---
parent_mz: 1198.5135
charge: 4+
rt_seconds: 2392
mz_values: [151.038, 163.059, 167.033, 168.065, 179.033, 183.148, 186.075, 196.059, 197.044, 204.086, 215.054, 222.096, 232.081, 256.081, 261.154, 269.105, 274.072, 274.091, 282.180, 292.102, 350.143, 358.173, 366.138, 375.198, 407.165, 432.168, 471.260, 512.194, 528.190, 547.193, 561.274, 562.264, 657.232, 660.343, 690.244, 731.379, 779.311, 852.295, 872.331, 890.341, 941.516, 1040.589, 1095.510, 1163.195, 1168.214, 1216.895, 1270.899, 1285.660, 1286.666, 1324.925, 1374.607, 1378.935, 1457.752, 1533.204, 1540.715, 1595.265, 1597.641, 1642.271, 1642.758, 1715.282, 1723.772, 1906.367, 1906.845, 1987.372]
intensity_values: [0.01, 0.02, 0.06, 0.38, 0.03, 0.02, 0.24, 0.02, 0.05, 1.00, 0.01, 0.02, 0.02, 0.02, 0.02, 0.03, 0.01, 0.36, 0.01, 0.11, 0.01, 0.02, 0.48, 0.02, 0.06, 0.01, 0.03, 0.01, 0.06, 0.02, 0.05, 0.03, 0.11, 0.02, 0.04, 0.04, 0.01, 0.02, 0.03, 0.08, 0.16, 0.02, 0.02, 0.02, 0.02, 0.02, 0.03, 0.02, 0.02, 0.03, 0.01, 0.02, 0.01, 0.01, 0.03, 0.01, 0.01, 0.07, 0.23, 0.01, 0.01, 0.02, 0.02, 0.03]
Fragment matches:
* 168.065 = oxonium HexNAc-2H2O
* 186.075 = oxonium HexNAc-H2O
* 204.086 = oxonium HexNAc
* 261.154 = y3
* 269.105 = b2
* 274.091 = oxonium NeuAc-H2O
* 282.180 = int(PIA)
* 292.102 = oxonium NeuAc
* 358.173 = y4-NH3
* 366.138 = oxonium HexHexNAc
* 375.198 = y4
* 432.168 = b3
* 471.260 = y9++
* 528.190 = oxonium Hex2HexNAc
* 547.193 = b4
* 561.274 = y5
* 657.232 = oxonium HexHexNAcNeuAc
* 660.343 = y6
* 731.379 = y7
* 872.331 = b7-H2O
* 890.341 = b7
* 941.516 = y9
* 1040.589 = y10
* 1270.899 = Y4+++
* 1285.660 = y12
* 1286.666 = y12 isotope
* 1324.925 = Y5+++
* 1457.752 = y14
* 1540.715 = Y0++
Candidate: MHYDQSQPPYYNVTAMNVPIAVWNGGK with an N-glycan of about 1711 Da, composition not settled
Confidence: very likely, 90%

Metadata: For digestion, trypsin was used. Fragmentation was carried out by HCD.